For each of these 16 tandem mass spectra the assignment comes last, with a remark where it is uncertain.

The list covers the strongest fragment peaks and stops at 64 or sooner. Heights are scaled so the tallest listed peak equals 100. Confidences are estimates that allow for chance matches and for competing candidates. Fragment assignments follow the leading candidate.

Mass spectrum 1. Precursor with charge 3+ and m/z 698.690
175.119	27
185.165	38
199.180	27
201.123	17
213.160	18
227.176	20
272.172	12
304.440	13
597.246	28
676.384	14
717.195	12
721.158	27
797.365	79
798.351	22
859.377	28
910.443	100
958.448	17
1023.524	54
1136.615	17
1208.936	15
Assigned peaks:
- 910.44: y7
- 1023.52: y8
- 175.12: y1
- 199.18: a2
- 227.18: b2
Peptide candidates:
1. LLVDMDPRMLVSC[+71.0371]IDFR	fairly confident
From protein: Mitochondrial enolase superfamily member 1 (ENOSF1, Q7L5Y1); Location: 137-153; Taxon: Homo sapiens; Measured neutral mass: 2093.048 Da

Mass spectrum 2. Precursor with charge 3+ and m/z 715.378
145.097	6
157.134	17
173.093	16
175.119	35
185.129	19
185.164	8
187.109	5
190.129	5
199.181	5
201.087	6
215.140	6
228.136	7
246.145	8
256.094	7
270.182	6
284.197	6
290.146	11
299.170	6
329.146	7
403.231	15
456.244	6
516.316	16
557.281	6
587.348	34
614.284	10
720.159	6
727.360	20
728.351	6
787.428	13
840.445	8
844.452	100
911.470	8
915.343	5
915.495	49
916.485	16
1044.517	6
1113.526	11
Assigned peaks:
- 844.45: y15++
- 175.12: y1
- 727.36: b9
- 185.13: b2
- 157.13: a2
- 840.45: b10
Peptide candidates:
1. LASGQAAGALERAM(ox)DELLRR	fairly confident
Modifications: oxidation on M14; From protein: Malonyl-CoA decarboxylase, mitochondrial (MLYCD, O95822); Location: 27-46; Taxon: Homo sapiens; Measured neutral mass: 2143.112 Da

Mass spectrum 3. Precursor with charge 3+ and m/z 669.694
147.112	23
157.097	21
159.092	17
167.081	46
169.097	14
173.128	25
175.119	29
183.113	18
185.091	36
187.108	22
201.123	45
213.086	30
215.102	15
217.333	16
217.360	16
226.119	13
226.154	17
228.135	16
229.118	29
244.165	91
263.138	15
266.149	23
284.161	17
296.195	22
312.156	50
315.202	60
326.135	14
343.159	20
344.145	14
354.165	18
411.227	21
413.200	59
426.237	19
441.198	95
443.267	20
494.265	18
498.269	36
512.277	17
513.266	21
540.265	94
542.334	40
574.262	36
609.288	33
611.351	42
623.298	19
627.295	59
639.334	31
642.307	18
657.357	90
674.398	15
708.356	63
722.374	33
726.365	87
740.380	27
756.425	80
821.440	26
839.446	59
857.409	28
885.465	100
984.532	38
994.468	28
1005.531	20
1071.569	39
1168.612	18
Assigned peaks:
- 885.47: y8
- 441.20: int. PDVE
- 540.27: b5
- 244.17: y2
- 657.36: y6
- 726.37: b7
- 756.43: y7
- 708.36: b7-H2O
- 315.20: y3
- 839.45: b8
- 627.30: int. PDVEVS
- 413.20: int. PSVE
- 312.16: b3
- 167.08: int. PS-H2O
- 201.12: int. SL
- 542.33: y5
- 1071.57: y10
- 984.53: y9
- 185.09: int. PS
- 639.33: b6
- 213.09: int. PD
- 229.12: int. VE
- 821.44: b8-H2O
- 173.13: int. SL-CO
- 147.11: y1
- 187.11: int. VS
- 411.23: b4
- 157.10: int. PS-CO
- 443.27: y4
- 343.16: int. DVQ
- 1005.53: b10-H2O
- 426.24: y4-NH3
- 183.11: int. SL-H2O
- 1168.61: y11
- 226.15: y2-H2O
- 284.16: a3
- 228.14: int. VQ
- 215.10: int. DV
- 169.10: int. AP
- 326.14: int. DVE-H2O
- 344.15: int. DVE
Peptide candidates:
1. VPDVEVSLPSVEVDVQAPK	confident
Modifications: none; From protein: Protein AHNAK2 (AHNAK2, Q8IVF2); Location: 3594-3612; Taxon: Homo sapiens; Measured neutral mass: 2006.060 Da

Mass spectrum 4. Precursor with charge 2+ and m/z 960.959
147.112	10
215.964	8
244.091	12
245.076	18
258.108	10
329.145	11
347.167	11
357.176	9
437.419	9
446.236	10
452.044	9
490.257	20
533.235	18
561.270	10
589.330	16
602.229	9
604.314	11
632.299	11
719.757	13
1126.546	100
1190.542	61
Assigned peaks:
- 1126.55: y11-CH4SO
- 1190.54: y11
- 490.26: y5
- 589.33: y6
- 244.09: int. DAG
- 632.30: b7
- 147.11: y1
- 357.18: b4
Peptide candidates:
1. AAVDAGFVPNDM(ox)QVGQTGK	fairly confident
Modifications: oxidation on M12; From protein: Electron transfer flavoprotein subunit alpha, mitochondrial (ETFA, P13804); Location: 250-268; Taxon: Homo sapiens; Measured neutral mass: 1919.903 Da

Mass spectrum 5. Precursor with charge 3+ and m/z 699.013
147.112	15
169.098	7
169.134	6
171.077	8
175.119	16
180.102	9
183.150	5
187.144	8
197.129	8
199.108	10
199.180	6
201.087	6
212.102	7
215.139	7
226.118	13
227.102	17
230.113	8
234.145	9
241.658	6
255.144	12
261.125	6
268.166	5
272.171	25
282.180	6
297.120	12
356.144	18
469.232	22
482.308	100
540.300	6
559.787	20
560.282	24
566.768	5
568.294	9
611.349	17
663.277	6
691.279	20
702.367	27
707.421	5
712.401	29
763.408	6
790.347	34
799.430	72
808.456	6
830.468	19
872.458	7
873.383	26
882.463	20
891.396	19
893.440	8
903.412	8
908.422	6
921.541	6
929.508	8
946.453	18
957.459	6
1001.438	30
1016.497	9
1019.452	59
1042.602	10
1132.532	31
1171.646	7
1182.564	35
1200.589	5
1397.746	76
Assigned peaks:
- 482.31: y4
- 799.43: y7
- 1019.45: b9-NH3
- 790.35: b7-NH3
- 1132.53: b10-NH3
- 712.40: y6
- 272.17: y2
- 882.46: y8-CH4SO
- 691.28: b6-NH3
- 891.40: b8-NH3
- 611.35: y5
- 227.10: int. EP
- 175.12: y1
- 255.14: y2-NH3
- 297.12: b3-NH3
- 199.11: int. EP-CO
- 230.11: int. TQ
- 212.10: int. TQ-H2O
- 241.66: y4++
- 201.09: int. AE
- 908.42: b8
- 261.13: int. LM(ox)
- 566.77: b10-NH3++
Peptide candidates:
1. QNAEQHVTQLM(ox)STEPLPR	fairly confident
Modifications: oxidation on M11; From protein: Inner centromere protein (INCENP, Q9NQS7); Location: 177-194; Taxon: Homo sapiens; Measured neutral mass: 2094.017 Da

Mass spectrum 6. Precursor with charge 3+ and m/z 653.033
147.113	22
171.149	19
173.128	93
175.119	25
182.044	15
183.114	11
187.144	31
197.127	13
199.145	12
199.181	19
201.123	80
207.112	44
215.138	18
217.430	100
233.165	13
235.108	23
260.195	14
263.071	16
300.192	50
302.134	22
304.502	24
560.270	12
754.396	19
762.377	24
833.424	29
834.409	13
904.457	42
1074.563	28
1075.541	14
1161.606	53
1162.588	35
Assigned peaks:
- 173.13: a2
- 201.12: b2
- 1161.61: y11
- 300.19: b3
- 904.46: y8
- 833.42: y7
- 1074.56: y10
- 175.12: y1
- 762.38: y6
- 171.15: int. VV-CO
- 199.15: int. VV
- 183.11: b2-H2O
Peptide candidates:
1. TVVVLGGGISGLAASYHLSR	fairly confident
Modifications: none; From protein: Protoporphyrinogen oxidase (PPOX, P50336); Location: 4-23; Taxon: Homo sapiens; Measured neutral mass: 1956.077 Da

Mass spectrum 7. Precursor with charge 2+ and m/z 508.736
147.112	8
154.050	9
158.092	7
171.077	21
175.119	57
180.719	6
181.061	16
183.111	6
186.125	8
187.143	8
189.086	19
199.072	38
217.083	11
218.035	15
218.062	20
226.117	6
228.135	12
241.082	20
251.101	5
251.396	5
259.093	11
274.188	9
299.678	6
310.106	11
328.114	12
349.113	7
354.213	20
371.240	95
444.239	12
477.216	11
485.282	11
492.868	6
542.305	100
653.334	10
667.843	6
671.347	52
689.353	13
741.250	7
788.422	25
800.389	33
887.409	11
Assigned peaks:
- 542.31: y5
- 371.24: y3
- 175.12: y1
- 671.35: y6
- 199.07: b2-H2O
- 800.39: y7
- 241.08: int. EE-H2O
- 354.21: y3-NH3
- 189.09: a2
- 328.11: b3-H2O
- 259.09: int. EE
- 485.28: y4
- 217.08: b2
- 653.33: y6-H2O
- 274.19: y2
- 158.09: y1-NH3
Peptide candidates:
1. ESEEGNPVR	confident
Modifications: none; From protein: 17S U2 SnRNP complex component HTATSF1 (HTATSF1, O43719); Location: 484-492; Taxon: Homo sapiens; Measured neutral mass: 1015.457 Da

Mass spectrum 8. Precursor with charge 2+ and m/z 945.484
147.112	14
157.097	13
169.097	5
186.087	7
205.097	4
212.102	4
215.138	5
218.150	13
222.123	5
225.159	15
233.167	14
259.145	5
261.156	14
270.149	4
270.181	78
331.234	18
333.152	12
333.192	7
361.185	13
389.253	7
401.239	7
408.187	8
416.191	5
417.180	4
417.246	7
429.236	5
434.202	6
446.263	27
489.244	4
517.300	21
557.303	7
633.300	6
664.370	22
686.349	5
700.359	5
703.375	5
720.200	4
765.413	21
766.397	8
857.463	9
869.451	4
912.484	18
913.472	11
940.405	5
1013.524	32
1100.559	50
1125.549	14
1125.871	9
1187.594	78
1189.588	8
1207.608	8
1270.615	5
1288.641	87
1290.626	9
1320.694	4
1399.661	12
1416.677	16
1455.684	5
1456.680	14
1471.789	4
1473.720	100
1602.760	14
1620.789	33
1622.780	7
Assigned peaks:
- 1473.72: y14
- 1288.64: y12
- 1187.59: y11
- 270.18: b3
- 1100.56: y10
- 1620.79: y15
- 1013.52: y9
- 446.26: y4
- 664.37: y6
- 765.41: y7
- 517.30: y5
- 912.48: y8
- 331.23: y3
- 1602.76: y15-H2O
- 147.11: y1
- 1125.55: b11
- 1456.68: y14-NH3
- 157.10: b2
- 218.15: y2
- 1399.66: y13-NH3
- 333.15: int. FGQ
- 417.25: b4
- 186.09: int. GQ
- 389.25: a4
- 434.20: int. FGQT
- 1270.62: y12-H2O
- 703.38: b7
- 429.24: y4-NH3
- 686.35: b7-NH3
- 205.10: int. FG
Peptide candidates:
1. GVIFGQTSSTFTFADLAK	confident
Modifications: none; From protein: E3 SUMO-protein ligase RanBP2 (RANBP2, P49792); Location: 1935-1952; Taxon: Homo sapiens; Measured neutral mass: 1888.953 Da

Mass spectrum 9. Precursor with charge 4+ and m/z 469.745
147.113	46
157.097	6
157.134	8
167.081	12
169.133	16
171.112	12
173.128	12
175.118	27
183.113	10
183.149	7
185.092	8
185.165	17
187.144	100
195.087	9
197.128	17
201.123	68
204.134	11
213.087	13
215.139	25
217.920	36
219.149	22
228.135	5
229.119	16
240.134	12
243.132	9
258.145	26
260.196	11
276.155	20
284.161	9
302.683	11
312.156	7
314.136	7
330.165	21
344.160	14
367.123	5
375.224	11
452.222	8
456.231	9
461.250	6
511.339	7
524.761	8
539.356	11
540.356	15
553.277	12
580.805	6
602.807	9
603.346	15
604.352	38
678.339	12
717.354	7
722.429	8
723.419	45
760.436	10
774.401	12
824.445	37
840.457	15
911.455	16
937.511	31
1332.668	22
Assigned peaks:
- 187.14: a2
- 147.11: y1
- 258.15: y2-H2O
- 215.14: b2
- 1332.67: y13
- 330.17: b3
- 276.16: y2
- 197.13: b2-H2O
- 911.46: y8
- 774.40: y7
- 553.28: y10++
- 375.22: y3
- 602.81: y11++
- 456.23: y8++
- 524.76: y9++
- 312.16: b3-H2O
- 717.35: y14++
- 228.14: int. GAV
Peptide candidates:
1. TLDLTGAVGHHGDNLVEK	confident
Modifications: none; From protein: Sec1 family domain-containing protein 2 (SCFD2, Q8WU76); Location: 275-292; Taxon: Homo sapiens; Measured neutral mass: 1874.951 Da

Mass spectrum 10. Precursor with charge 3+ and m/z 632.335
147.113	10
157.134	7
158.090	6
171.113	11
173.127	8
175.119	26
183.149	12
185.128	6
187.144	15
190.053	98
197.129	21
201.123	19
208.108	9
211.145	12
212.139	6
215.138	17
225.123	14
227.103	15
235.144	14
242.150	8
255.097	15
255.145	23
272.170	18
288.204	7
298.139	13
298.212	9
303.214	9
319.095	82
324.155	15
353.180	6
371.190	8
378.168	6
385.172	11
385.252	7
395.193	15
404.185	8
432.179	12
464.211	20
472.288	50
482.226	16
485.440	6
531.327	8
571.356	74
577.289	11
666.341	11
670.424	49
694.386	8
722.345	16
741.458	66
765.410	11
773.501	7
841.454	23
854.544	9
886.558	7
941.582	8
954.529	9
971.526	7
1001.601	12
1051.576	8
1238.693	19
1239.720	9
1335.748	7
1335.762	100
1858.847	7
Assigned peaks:
- 1335.76: y13
- 190.05: b1
- 319.10: b2
- 571.36: y5
- 741.46: y7
- 472.29: y4
- 670.42: y6
- 175.12: y1
- 255.15: y2-NH3
- 201.12: int. SI
- 272.17: y2
- 482.23: int. PPEAS
- 324.16: int. PPE
- 395.19: int. PPEA
- 227.10: int. PE
- 255.10: b2-CH4SO
- 298.14: int. PEA
- 183.15: int. IP-CO
- 432.18: b3
- 211.15: int. IP
- 171.11: int. AV
- 385.17: int. PEAS
- 854.54: y8
- 404.19: a3
- 242.15: int. LQ
- 941.58: y9
- 371.19: int. ELQ
- 173.13: int. SI-CO
- 385.25: y3
- 157.13: int. IA-CO
- 158.09: y1-NH3
- 353.18: int. ELQ-H2O
- 185.13: int. IA
Peptide candidates:
1. (ac)-M(ox)ELQPPEASIAVVSIPR	confident
Modifications: acetylation on the N-terminus and oxidation on M1; From protein: Amino acid transporter heavy chain SLC3A2 (SLC3A2, P08195); Location: 1-17; Taxon: Homo sapiens; Measured neutral mass: 1893.983 Da

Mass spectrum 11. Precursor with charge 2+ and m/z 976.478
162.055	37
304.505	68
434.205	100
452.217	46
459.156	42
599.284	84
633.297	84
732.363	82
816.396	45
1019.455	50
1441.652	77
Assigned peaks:
- 599.28: y5
- 816.40: b7
Peptide candidates:
1. RAIEM(ox)AQHGQSKAM(ox)FSK	tentative
Measured neutral mass: 1950.941 Da

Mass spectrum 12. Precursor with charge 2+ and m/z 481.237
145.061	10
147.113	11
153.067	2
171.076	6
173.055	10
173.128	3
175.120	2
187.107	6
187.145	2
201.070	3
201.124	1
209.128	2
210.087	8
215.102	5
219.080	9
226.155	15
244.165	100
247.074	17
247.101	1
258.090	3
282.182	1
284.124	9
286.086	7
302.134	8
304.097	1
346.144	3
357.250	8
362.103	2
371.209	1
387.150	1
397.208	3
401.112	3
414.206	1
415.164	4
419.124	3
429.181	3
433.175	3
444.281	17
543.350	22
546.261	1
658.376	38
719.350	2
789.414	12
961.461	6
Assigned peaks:
- 244.17: y2
- 658.38: y6
- 543.35: y5
- 444.28: y4
- 247.07: int. DM
- 226.16: y2-H2O
- 789.41: y7
- 147.11: y1
- 145.06: a2
- 173.06: b2
- 219.08: int. DM-CO
- 284.12: int. DVS-H2O
- 302.13: int. DVS
- 357.25: y3
- 286.09: b3-H2O
- 961.46: prec
- 187.11: int. VS
- 215.10: int. DV
- 433.18: int. MDVS
- 346.14: int. MDV
- 419.12: b4
- 401.11: b4-H2O
- 173.13: int. SL-CO
- 362.10: int. DMD
- 304.10: b3
- 201.12: int. SL
Peptide candidates:
1. GDMDVSLPK	confident
Modifications: none; From protein: Neuroblast differentiation-associated protein AHNAK (AHNAK, Q09666); Taxon: Homo sapiens; Measured neutral mass: 960.459 Da

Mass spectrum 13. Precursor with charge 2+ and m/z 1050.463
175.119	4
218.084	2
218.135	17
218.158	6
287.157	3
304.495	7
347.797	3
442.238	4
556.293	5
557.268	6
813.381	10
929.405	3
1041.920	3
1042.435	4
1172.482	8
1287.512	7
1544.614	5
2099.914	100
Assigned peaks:
- 2099.91: prec
- 813.38: y6
- 1172.48: y9
- 1287.51: b11
- 557.27: b5
- 1544.61: b13
- 556.29: y4
- 175.12: y1
- 442.24: b4
Peptide candidates:
1. GIRDDIEEEDDQEAYFR	fairly confident
Modifications: none; From protein: ATP-dependent RNA helicase DDX42 (DDX42, Q86XP3); Location: 146-162; Taxon: Homo sapiens; Measured neutral mass: 2098.911 Da

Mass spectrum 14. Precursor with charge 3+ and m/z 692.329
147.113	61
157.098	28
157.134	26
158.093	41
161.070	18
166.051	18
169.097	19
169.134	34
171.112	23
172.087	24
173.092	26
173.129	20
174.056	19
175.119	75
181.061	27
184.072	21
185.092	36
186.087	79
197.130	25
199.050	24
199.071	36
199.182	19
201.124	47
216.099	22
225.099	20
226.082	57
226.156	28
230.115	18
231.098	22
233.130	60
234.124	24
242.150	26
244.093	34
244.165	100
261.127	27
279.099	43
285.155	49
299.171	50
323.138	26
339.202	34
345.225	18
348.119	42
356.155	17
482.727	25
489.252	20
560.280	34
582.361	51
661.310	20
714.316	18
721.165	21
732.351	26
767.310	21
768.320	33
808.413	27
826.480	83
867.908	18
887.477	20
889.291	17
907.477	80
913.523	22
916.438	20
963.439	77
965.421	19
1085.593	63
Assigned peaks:
- 244.17: y2
- 826.48: y7
- 147.11: y1
- 226.08: b2-H2O
- 582.36: y5
- 339.20: int. PLQ
- 244.09: b2
- 226.16: y2-H2O
- 323.14: b3-H2O
- 913.52: y8
- 216.10: a2
- 916.44: y16++
Peptide candidates:
1. ENPYGEDDNKSPFPLQPK	fairly confident
Modifications: none; From protein: Integrator complex subunit 14 (INTS14, Q96SY0); Location: 377-394; Taxon: Homo sapiens; Measured neutral mass: 2073.965 Da

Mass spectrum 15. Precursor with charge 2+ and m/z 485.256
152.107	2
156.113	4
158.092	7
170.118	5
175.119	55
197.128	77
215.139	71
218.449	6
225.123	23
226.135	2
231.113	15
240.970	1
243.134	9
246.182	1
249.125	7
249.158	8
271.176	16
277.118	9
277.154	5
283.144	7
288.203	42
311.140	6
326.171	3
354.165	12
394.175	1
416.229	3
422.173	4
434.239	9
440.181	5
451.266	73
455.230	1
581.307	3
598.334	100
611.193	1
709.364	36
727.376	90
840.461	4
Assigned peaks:
- 598.33: y4
- 727.38: y5
- 451.27: y3
- 215.14: a2
- 175.12: y1
- 288.20: y2
- 709.36: y5-H2O
- 225.12: b2-H2O
- 271.18: y2-NH3
- 354.17: b3-H2O
- 243.13: b2
- 277.12: int. EF
- 434.24: y3-NH3
- 249.16: int. YL-CO
- 283.14: int. FY-CO
- 249.13: int. EF-CO
- 158.09: y1-NH3
- 311.14: int. FY
- 440.18: int. EFY
- 277.15: int. YL
- 422.17: int. EFY-H2O
- 840.46: y6
- 581.31: y4-NH3
Peptide candidates:
1. ELEFYLR	confident
Modifications: none; From protein: Small ribosomal subunit protein eS8 (RPS8, P62241); Location: 194-200; Taxon: Homo sapiens; Measured neutral mass: 968.497 Da

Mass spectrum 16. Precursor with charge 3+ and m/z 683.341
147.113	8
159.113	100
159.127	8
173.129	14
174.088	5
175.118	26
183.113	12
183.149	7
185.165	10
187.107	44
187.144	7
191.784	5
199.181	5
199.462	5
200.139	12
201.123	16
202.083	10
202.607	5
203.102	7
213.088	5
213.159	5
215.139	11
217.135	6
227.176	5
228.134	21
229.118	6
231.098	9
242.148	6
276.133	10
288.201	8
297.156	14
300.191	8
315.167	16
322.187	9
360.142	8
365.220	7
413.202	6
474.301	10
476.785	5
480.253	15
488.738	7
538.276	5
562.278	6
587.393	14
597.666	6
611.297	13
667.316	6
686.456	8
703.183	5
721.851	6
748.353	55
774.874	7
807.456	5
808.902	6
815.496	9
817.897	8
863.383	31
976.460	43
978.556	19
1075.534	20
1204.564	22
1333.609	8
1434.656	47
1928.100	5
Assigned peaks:
- 159.11: a2
- 748.35: y6
- 1434.66: y12
- 187.11: b2
- 976.46: y8
- 863.38: y7
- 175.12: y1
- 1204.56: y10
- 228.13: int. LN
- 1075.53: y9
- 315.17: int. LNS
- 201.12: int. SI
- 480.25: y4
- 297.16: int. LNS-H2O
- 173.13: int. SI-CO
- 611.30: y5
- 183.11: int. SI-H2O
- 200.14: int. LN-CO
- 215.14: int. IT
- 185.17: int. VL-CO
- 202.08: int. NS
- 231.10: int. TE
- 322.19: y2
- 360.14: int. TEE
- 1333.61: y11
- 817.90: y14++
- 300.19: b3
- 187.14: int. IT-CO
- 488.74: y8++
- 203.10: int. TE-CO
- 808.90: y14-H2O++
- 229.12: int. EV
- 667.32: y11++
- 538.28: y9++
- 213.16: int. VL
- 213.09: int. TE-H2O
- 174.09: int. NS-CO
Peptide candidates:
1. SVLNSITEEVLDHMGTFR	confident
Modifications: none; From protein: Origin recognition complex subunit 2 (ORC2, Q13416); Location: 350-367; Taxon: Homo sapiens; Measured neutral mass: 2047.001 Da

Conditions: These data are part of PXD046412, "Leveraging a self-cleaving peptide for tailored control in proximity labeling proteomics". Source organism: Homo sapiens. The study tests a T2A self-cleaving peptide and a non-cleavable mutant as matched controls for TurboID proximity labeling, so that the protein of interest is present in both experimental and control setups. It is applied to find interactors of the glucocorticoid receptor and the SARS-CoV-2 nucleocapsid and NSP7 proteins in doxycycline-inducible human cells. Digestion: trypsin. Analysis was carried out on Q Exactive HF. Fragments with a clear isotope pattern were recalculated as singly charged ions.